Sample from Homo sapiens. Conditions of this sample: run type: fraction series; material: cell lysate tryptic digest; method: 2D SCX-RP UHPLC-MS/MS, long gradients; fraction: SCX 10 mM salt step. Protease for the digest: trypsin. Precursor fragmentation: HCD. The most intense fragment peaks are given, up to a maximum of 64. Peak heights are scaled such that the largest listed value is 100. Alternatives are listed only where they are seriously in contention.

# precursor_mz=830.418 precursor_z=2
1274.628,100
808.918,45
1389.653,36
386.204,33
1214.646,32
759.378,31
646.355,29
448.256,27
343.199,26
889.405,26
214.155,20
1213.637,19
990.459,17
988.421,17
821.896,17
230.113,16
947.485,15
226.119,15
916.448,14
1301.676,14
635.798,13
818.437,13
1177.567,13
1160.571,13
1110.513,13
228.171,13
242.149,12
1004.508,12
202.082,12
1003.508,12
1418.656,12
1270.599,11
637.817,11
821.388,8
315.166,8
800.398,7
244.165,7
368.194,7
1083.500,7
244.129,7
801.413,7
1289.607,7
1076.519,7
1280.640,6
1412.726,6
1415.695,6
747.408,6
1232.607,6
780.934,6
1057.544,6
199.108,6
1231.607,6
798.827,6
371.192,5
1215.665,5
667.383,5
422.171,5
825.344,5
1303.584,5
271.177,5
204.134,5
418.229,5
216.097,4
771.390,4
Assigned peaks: y2 at 204.13, y4 at 448.26, y6 at 646.36, y7 at 747.41, y8 at 818.44, y9 at 947.49, y10 at 1076.52, y11 at 1177.57, y12 at 1274.63, y12²⁺ at 637.82, y13 at 1389.65, y14²⁺ at 759.38, b2 at 271.18, b3 at 386.20, y8-NH3 at 801.41, b3-H2O at 368.19, parent-NH3²⁺ at 821.90, internal-PT at 199.11, internal-KD at 244.13, internal-ATPT at 371.19
Assignment: [Carbamyl]-VKDPTEEATPTPFGK
Confidence: 0.99
Formula: C73H114N18O26
Theoretical neutral mass: 1658.8152 Da
Intensity explained: 42%
Bond coverage: 11 of 14
Protein: Rab3 GTPase-activating protein non-catalytic subunit (RAB3GAP2, Q9H2M9)
Organism: Homo sapiens
Observed mass: 1658.821 Da
Order not shown by the fragments: P10-T11, P12-F13, G14-K15